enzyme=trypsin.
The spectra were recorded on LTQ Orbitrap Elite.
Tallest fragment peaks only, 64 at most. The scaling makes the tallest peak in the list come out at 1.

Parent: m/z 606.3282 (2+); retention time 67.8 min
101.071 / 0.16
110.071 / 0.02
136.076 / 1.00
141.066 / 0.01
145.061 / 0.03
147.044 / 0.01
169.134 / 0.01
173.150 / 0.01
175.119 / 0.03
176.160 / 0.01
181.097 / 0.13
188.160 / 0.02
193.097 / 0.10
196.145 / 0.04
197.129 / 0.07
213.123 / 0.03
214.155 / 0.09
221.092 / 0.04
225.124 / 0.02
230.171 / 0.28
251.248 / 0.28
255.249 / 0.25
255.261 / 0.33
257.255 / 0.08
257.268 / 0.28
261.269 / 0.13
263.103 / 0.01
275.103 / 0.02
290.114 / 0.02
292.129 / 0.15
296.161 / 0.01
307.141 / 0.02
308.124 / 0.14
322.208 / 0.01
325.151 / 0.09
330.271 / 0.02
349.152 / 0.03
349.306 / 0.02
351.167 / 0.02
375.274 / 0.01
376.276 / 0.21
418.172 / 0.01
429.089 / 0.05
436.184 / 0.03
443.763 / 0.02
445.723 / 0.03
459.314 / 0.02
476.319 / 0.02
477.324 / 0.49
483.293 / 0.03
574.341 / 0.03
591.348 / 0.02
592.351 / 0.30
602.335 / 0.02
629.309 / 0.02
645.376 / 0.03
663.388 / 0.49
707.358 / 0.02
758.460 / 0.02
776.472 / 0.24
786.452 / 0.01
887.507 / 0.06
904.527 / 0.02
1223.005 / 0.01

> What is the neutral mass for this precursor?
From (m/z − 1.00728) × 2 we get 1210.642 Da.

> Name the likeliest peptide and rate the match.
SGYQLADTK[TMT6plex] (99%)

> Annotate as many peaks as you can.
ion	m/z
immonium Q	101.07
immonium Y	136.08
b2	145.06
GY-CO internal	193.10
GY internal	221.09
whole tag	230.17
b3-H2O	290.11
YQ internal	292.13
b3	308.12
GYQ internal	349.15
y1	376.28
b4-H2O	418.17
b4	436.18
y6-H2O^2	443.76
y2-H2O	459.31
y2	477.32
y3-H2O	574.34
y3	592.35
y4-H2O	645.38
y4	663.39
y5-H2O	758.46
y5	776.47
y6-NH3	887.51
y6	904.53

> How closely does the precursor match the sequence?
Referenced to the computed m/z of 606.3271, the error is +1.8 ppm.

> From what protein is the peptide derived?
Endoplasmin (A0A3Q2FP25), residues 727 to 735.